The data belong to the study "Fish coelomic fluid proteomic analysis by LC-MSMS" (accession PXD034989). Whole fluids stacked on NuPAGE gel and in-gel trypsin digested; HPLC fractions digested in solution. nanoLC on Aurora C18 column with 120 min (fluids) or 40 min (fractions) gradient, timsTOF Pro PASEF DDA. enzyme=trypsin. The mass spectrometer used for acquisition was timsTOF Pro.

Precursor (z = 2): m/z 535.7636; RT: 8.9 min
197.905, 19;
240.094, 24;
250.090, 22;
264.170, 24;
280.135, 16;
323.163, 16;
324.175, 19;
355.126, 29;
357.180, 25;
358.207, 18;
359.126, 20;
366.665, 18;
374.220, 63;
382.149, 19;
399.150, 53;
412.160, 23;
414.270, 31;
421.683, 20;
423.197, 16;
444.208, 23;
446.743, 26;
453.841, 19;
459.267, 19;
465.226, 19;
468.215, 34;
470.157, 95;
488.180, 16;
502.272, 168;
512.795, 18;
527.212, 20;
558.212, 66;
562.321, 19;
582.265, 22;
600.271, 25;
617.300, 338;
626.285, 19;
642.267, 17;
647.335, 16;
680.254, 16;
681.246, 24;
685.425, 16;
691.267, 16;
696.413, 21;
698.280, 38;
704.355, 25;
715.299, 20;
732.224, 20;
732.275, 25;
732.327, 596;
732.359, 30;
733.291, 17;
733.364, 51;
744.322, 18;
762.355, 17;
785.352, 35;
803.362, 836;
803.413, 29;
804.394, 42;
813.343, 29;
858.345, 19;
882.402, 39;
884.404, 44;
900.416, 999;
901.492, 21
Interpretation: GLPADDQQAR, high
Modifications: none
Chemical formula: C43H71N15O17
Error: -2.4 ppm
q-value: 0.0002
Neutral mass: 1069.513 Da
Fragment assignments:
  366.67 y6++
  399.15 internal PADD
  502.27 y4
  527.21 internal PADDQ
  600.27 y5-NH3
  617.30 y5
  715.30 y6-NH3
  732.33 y6
  785.35 y7-H2O
  803.36 y7
  882.40 y8-H2O
  900.42 y8